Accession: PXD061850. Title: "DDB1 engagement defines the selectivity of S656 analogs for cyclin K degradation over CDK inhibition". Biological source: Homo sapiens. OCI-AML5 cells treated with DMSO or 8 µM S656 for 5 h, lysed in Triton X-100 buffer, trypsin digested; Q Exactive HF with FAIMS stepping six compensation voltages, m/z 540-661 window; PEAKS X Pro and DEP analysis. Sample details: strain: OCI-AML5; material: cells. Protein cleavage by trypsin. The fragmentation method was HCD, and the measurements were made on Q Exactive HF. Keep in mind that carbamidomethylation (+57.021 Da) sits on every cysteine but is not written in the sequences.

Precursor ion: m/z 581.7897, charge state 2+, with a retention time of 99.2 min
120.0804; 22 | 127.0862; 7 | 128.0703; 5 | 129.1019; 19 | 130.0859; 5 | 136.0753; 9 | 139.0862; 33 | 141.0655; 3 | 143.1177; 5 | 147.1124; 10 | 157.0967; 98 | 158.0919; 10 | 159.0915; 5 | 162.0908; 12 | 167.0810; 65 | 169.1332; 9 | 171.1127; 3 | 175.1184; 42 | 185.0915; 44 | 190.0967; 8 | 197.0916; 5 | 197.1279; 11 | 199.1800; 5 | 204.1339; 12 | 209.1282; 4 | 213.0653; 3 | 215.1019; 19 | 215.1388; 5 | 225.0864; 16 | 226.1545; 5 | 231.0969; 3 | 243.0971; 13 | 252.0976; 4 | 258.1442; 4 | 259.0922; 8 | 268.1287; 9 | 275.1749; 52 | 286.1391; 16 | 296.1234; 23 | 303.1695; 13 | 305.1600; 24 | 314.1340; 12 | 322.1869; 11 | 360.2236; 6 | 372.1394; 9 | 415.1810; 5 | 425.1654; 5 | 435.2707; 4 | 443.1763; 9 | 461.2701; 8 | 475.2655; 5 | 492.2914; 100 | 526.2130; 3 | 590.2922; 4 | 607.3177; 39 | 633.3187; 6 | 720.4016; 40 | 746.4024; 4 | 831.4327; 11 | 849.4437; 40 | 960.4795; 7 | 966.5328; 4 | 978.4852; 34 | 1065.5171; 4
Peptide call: (+26)-ASEELDGLFR
Match confidence: probable, 85%
Modified residues: an acetaldehyde adduct on the N-terminus; Monoisotopic mass: 1161.5666 Da; Share of listed intensity explained: 67%; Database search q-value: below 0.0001; Protein: Myocyte-specific enhancer factor 2D (MEF2D, Q14814); Stretches of unproven order: none
Explained peaks: 120.0804 [immonium F]; 143.1177 [internal-GL-CO]; 157.0967 [a2]; 158.0919 [y1-NH3]; 167.0810 [b2-H2O]; 171.1127 [internal-GL]; 175.1184 [y1]; 185.0915 [b2]; 231.0969 [internal-EE-CO]; 259.0922 [internal-EE]; 286.1391 [a3]; 296.1234 [b3-H2O]; 305.1600 [y2-NH3]; 314.1340 [b3]; 322.1869 [y2]; 415.1810 [a4]; 425.1654 [b4-H2O]; 435.2707 [y3]; 443.1763 [b4]; 475.2655 [y4-NH3]; 492.2914 [y4]; 590.2922 [y5-NH3]; 607.3177 [y5]; 720.4016 [y6]; 831.4327 [y7-H2O]; 849.4437 [y7]; 960.4795 [y8-H2O]; 978.4852 [y8]; 1065.5171 [y9]